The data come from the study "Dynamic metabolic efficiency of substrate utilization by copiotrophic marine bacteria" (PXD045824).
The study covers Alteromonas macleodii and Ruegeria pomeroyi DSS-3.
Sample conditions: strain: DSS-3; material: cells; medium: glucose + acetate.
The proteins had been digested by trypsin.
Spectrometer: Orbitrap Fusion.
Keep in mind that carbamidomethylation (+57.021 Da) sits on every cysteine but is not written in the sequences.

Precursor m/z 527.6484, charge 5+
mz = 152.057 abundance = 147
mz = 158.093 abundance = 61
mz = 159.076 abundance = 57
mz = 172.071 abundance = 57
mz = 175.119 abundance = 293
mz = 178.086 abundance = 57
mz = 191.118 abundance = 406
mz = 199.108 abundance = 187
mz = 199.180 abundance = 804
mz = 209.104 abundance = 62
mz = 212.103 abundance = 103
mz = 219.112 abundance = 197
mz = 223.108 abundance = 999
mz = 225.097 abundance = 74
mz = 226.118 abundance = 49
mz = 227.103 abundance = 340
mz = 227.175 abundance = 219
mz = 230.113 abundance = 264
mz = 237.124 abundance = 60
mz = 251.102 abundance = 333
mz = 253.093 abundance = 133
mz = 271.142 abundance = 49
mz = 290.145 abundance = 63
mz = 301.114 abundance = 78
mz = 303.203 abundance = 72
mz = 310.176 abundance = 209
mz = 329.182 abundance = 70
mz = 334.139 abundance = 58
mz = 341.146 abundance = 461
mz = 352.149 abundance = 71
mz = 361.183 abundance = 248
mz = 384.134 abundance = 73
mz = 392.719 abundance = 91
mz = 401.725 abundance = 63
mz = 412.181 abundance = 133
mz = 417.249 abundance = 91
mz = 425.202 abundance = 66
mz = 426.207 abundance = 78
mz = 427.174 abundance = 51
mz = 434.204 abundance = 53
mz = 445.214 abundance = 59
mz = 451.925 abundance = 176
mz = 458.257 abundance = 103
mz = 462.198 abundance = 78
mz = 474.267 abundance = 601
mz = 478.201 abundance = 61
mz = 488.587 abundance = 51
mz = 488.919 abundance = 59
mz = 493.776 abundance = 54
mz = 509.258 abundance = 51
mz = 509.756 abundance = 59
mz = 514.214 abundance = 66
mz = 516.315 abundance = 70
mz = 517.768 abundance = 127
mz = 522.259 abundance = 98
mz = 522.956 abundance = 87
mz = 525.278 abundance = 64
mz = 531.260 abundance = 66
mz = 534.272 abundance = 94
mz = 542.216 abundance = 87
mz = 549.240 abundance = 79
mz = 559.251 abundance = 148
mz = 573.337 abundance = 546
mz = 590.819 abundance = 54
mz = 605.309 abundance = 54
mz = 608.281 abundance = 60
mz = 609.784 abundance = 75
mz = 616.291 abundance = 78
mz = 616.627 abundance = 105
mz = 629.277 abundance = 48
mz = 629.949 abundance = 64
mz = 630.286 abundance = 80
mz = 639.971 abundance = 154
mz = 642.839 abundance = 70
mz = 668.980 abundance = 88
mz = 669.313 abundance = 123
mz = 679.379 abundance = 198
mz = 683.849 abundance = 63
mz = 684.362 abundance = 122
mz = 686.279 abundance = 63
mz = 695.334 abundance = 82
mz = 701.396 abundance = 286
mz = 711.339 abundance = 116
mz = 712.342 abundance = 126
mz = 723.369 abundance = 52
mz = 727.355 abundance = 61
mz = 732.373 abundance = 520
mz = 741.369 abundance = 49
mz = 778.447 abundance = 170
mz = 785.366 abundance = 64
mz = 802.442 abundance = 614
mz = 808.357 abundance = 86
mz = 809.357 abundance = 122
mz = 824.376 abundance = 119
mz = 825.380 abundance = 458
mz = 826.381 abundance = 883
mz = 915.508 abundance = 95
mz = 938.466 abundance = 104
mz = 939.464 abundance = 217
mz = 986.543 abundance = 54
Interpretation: FAPENASAMDHPGEGHAHVYVNGVK (99%)
Modifications: none
Chemical formula: C115H168N34O36S
Monoisotopic mass: 2633.2081 Da
Precursor error: -0.9 ppm
Share of listed intensity explained: 21%
Backbone bonds with an ion: 17 of 24
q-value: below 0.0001
Species: Ruegeria pomeroyi
Precursor neutral mass: 2633.206 Da
Residues whose order the peaks leave open: F1-A2, P3-E4, M9-D10, G13-E14, G15-H16, G23-K25
Matched peaks: 191.118 a2, 219.112 b2, 303.203 y3, 417.249 y4, 445.214 b4, 458.257 y8(2+), 488.587 y14(3+), 488.919 y14(3+) isotope, 493.776 y9(2+), 516.315 y5, 531.260 a5, 534.272 y15(3+), 559.251 b5, 590.819 y11(2+), 616.291 y17(3+), 616.627 y17(3+) isotope, 630.286 b6, 639.971 y18(3+), 668.980 y19(3+), 669.313 y19(3+) isotope, 679.379 y6, 683.849 y13(2+), 723.369 y14-18(2+), 732.373 y14(2+), 778.447 y7, 915.508 y8, 986.543 y9
Probably mixed in: SYTQVLADR [z=2] - 175.119 y1, 251.102 b2, 290.145 y2, 352.149 b3, 361.183 y3, 474.267 y4, 573.337 y5, 701.396 y6, 802.442 y7